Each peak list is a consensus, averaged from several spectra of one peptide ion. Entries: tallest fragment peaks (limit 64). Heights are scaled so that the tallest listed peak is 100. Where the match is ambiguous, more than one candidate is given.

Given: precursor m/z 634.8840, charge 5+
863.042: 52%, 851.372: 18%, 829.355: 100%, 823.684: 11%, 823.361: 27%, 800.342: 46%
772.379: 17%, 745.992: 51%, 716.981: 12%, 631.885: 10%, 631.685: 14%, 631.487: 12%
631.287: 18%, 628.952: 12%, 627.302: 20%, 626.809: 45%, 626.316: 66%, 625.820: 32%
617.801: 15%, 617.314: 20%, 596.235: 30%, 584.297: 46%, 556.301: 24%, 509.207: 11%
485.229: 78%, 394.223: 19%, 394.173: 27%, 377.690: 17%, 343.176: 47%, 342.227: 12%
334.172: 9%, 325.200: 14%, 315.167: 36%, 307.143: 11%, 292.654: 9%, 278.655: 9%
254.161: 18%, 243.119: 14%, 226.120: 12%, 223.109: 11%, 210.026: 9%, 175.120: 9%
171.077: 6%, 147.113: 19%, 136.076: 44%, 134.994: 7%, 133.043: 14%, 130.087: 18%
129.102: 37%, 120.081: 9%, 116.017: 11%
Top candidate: RPAC(cam)VTSYSC(cam)RPVYFRPSC(cam)TESDSC(cam)K 0.99
PTMs: carbamidomethylation on C4, carbamidomethylation on C10, carbamidomethylation on C19 and carbamidomethylation on C25 | Calculated monoisotopic mass: 3169.3838 Da | Matched intensity: 67% | Cleavages seen: 13 of 25
Marked peaks: 147.113 is y1+, 307.143 is y2+, 394.173 is y3+, 509.207 is y4+, 596.235 is y5+, 716.981 is y17+++, 745.992 is y18+++, 800.342 is y19+++, 829.355 is y20+++, 863.042 is y21+++, 254.161 is b2+, 325.200 is b3+, 485.229 is b4+, 243.119 is b4++, 584.297 is b5+, 292.654 is b5++, 343.176 is b6++, 772.379 is b7+, 129.102 is y1-H2O+, 130.087 is y1-NH3+, 334.172 is b6-H2O++, 377.690 is b7-H2O++, 556.301 is a5+, 631.287 is p-H2O^5, 631.487 is p-NH3^5, 120.081 is immonium F, 133.043 is immonium C(cam), 136.076 is immonium Y, 631.685 is p-NH3^5 isotope, 631.885 is p-NH3^5 2nd isotope

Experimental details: The sample is from Escherichia coli. Tandem mass spectra were obtained by HCD.